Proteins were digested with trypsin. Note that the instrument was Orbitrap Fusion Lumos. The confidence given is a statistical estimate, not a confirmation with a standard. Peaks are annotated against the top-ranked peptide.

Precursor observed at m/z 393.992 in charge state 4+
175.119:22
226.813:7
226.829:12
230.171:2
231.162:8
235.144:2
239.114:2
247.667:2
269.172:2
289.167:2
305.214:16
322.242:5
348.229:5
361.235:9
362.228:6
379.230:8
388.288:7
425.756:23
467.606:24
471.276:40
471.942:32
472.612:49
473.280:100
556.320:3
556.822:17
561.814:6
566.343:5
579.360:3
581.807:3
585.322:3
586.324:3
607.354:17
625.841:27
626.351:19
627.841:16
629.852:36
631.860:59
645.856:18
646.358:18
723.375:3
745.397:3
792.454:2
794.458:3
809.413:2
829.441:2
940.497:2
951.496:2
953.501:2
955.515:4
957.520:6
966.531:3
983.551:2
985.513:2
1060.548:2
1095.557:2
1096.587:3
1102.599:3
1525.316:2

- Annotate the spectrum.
  175.119 [y1], 361.235 [y3 2+], 425.756 [y4 2+], 556.822 [y6 2+], 231.162 [b1 2+], 362.228 [b3 2+], 966.531 [b5], 607.354 [b2-NH3], 305.214 [intact tag]

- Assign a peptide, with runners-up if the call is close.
  (+304.21)-RYVENK(+304.21)R
P(correct): 98%

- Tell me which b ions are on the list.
  b1, b3 and b5.

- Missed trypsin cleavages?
  Missed cleavage count: 2; located after R1 and K6.

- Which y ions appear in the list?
  y1, y3, y4 and y6.

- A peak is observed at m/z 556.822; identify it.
  m/z 556.822 is labelled y6 2+, which refers to the last 6 residues (YVENKR), charge 2+.